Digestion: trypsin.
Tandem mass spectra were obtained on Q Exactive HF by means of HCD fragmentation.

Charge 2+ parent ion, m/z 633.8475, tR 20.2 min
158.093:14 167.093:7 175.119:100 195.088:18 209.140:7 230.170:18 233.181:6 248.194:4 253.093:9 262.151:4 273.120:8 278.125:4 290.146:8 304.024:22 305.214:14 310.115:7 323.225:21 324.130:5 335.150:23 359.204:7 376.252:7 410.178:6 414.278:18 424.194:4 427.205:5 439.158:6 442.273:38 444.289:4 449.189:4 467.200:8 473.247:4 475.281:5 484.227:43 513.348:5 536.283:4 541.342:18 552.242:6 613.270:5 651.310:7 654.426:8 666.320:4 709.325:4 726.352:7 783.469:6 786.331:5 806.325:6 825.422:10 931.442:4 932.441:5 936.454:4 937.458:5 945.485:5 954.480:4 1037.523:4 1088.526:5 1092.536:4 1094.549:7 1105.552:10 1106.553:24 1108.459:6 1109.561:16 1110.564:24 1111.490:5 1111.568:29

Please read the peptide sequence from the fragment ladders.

Neutral mass 1265.680 Da (precursor m/z 633.8475, 2+).

Reading the y ions from the C-terminus, with water plus a proton (19.018) as the start:
y1 175.119: +156.101 = R
y2 290.146: +115.027 = D
y3 427.205: +137.059 = H
y4 484.227: +57.022 = G
y5 613.270: +129.043 = E
y6 726.352: +113.082 = L/I
y7 825.422: +99.070 = V
Remaining mass between the last y ion and MH+: 441.27 = H with the terminal +304.21

b ladder, read from the N-terminal end, beginning with a proton (1.007):
b1 442.273: +441.266 = H with the terminal +304.21
b2 541.342: +99.069 = V
b3 654.426: +113.084 = L/I
b4 783.469: +129.043 = E

The match is the peptide (+304.21)-HVLEGHDR. Its calculated mass is 1265.680 Da. The ladders do not distinguish L from I.

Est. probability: 0.99
Peak identities: y1 (175.119) | y2 (290.146) | y3 (427.205) | y4 (484.227) | y5 (613.270) | y6 (726.352) | y7 (825.422) | b1 (442.273) | b2 (541.342) | b3 (654.426) | b4 (783.469) | y1-17 (158.093) | y2-17 (273.120) | y3-17 (410.178) | y4-17 (467.200) | y6-17 (709.325) | a1 (414.278) | a2 (513.348) | int. GH-28 (167.093) | int. GH (195.088) | int. HD (253.093) | int. GHD (310.115) | int. EGH (324.130) | int. EGHD (439.158) | cleaved tag (305.214)